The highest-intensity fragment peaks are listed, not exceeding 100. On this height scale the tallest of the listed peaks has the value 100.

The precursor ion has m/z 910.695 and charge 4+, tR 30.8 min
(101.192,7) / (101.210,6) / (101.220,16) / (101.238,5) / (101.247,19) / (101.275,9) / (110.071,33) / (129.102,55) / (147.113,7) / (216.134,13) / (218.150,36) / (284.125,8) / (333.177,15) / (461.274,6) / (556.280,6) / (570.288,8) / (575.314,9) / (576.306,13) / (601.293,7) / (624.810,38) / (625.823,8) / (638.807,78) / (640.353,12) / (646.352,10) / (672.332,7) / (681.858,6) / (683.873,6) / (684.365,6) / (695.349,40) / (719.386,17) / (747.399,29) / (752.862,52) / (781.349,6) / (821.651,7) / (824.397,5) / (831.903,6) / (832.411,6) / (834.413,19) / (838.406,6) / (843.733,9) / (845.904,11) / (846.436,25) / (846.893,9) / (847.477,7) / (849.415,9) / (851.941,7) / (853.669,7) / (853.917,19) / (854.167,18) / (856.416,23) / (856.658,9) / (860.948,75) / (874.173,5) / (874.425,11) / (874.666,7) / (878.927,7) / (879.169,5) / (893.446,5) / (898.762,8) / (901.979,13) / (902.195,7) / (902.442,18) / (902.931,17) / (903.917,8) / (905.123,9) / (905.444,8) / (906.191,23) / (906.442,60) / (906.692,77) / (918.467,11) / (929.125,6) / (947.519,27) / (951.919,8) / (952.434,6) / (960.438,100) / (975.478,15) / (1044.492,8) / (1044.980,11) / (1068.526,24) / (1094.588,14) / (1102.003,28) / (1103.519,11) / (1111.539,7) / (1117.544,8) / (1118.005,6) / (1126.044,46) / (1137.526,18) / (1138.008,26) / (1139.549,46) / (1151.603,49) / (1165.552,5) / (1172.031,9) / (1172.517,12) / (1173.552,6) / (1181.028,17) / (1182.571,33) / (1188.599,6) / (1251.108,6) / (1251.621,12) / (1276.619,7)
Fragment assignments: 110.071 imm. H | 129.102 y(1)-H2O | 147.113 y(1) | 216.134 internal SK | 218.150 y(2) | 284.125 internal DPA | 333.177 y(3) | 461.274 y(4) | 570.288 b(10) 2+ | 575.314 y(5) | 576.306 y(11) 2+ | 601.293 b(5) | 638.807 b(11) 2+ | 640.353 y(12) 2+ | 646.352 y(6) | 672.332 b(6) | 683.873 y(13) 2+ | 695.349 b(12) 2+ | 719.386 y(14) 2+ | 747.399 y(7) | 752.862 b(13) 2+ | 834.413 y(23) 3+ | 838.406 b(8)-H2O | 845.904 b(14) 2+ | 851.941 y(17)-H2O 2+ | 853.669 y(31) 4+ | 853.917 y(31) 4+ iso1 | 854.167 y(31) 4+ iso2 | 856.416 b(8) | 860.948 y(17) 2+ | 902.931 b(15) 2+ | 906.191 prec-H2O 4+ | 906.442 prec-NH3 4+ | 906.692 prec-NH3 4+ iso1 | 918.467 y(18) 2+ | 947.519 y(9) | 951.919 b(16)-NH3 2+ | 960.438 b(16) 2+ | 975.478 y(19) 2+ | 1044.492 b(18) 2+ | 1068.526 y(20) 2+ | 1094.588 y(10) | 1102.003 b(19) 2+ | 1126.044 y(21) 2+ | 1137.526 b(20) 2+ | 1139.549 b(10) | 1151.603 y(11) | 1172.031 b(21)-H2O 2+ | 1172.517 b(21)-NH3 2+ | 1181.028 b(21) 2+ | 1182.571 y(22) 2+ | 1251.108 y(23) 2+ | 1276.619 b(11)
ID: LDESRAPSPWHIDWNDPADASKGFTVTANKDAK
Reliability: almost certain, 99%
PTMs: none | Elemental formula: C160H239N45O53 | Explained intensity: 75% | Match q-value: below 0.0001 | Protein: Peptidase M16 domain protein (Amuc_0576, B2UPD6) | Species: Akkermansia muciniphila | Observed mass: 3638.751 Da | Order not fixed by the main ion series: L1-D2, E3-R5, P7-S8, P9-W10, P17-A18, T25-V26

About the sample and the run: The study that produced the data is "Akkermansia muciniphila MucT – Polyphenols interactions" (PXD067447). The sample under study is from Akkermansia muciniphila ATCC BAA-835. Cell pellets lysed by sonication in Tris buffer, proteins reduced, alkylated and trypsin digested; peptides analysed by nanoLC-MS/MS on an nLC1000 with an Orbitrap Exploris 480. Sample details: strain: MucT (ATCC BAA-835); material: cells; medium: basal medium; treatment: vehicle control; time: 12 h. Proteins were subjected to digestion with trypsin. Precursors were fragmented using HCD; instrument: Orbitrap Exploris 480.